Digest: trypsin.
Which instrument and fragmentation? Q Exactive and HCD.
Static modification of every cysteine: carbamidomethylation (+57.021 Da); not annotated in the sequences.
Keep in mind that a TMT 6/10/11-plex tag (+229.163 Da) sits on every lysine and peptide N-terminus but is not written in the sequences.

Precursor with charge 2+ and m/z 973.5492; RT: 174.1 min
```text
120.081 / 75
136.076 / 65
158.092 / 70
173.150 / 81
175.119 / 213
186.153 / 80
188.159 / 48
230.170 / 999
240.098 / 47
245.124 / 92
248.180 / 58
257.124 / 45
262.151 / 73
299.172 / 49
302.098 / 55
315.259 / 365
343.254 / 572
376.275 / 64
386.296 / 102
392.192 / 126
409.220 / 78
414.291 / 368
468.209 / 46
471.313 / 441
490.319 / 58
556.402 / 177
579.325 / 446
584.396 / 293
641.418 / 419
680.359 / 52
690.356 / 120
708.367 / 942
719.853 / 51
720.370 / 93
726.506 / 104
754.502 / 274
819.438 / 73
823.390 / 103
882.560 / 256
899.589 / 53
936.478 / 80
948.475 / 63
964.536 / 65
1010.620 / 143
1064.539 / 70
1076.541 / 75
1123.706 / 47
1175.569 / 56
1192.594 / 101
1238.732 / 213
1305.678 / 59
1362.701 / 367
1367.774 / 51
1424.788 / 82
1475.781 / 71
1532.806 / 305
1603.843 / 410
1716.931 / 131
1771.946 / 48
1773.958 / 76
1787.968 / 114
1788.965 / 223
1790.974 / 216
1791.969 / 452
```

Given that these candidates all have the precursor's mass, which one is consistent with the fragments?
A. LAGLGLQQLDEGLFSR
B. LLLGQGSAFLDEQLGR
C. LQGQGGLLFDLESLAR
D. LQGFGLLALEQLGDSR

Selected: A, LAGLGLQQLDEGLFSR. A count of matched b and y ions gives 26 for A, 6 for B, 6 for C and 7 for D.

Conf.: confident
Identified fragments:
120.081 → immonium F
158.092 → y(1)-NH3+
175.119 → y(1)+
230.170 → cleaved tag
245.124 → y(2)-NH3+
257.124 → QQ internal
262.151 → y(2)+
299.172 → GLQ internal
302.098 → DEG internal
315.259 → a(1)+
343.254 → b(1)+
386.296 → a(2)+
392.192 → y(3)-NH3+
409.220 → y(3)+
414.291 → b(2)+
471.313 → b(3)+
556.402 → a(4)+
579.325 → y(5)+
584.396 → b(4)+
641.418 → b(5)+
690.356 → y(6)-H2O+
708.367 → y(6)+
726.506 → a(6)+
754.502 → b(6)+
823.390 → y(7)+
882.560 → b(7)+
936.478 → y(8)+
964.536 → precursor-H2O++
1010.620 → b(8)+
1064.539 → y(9)+
1123.706 → b(9)+
1175.569 → y(10)-NH3+
1192.594 → y(10)+
1238.732 → b(10)+
1305.678 → y(11)+
1362.701 → y(12)+
1367.774 → b(11)+
1424.788 → b(12)+
1475.781 → y(13)+
1532.806 → y(14)+
1603.843 → y(15)+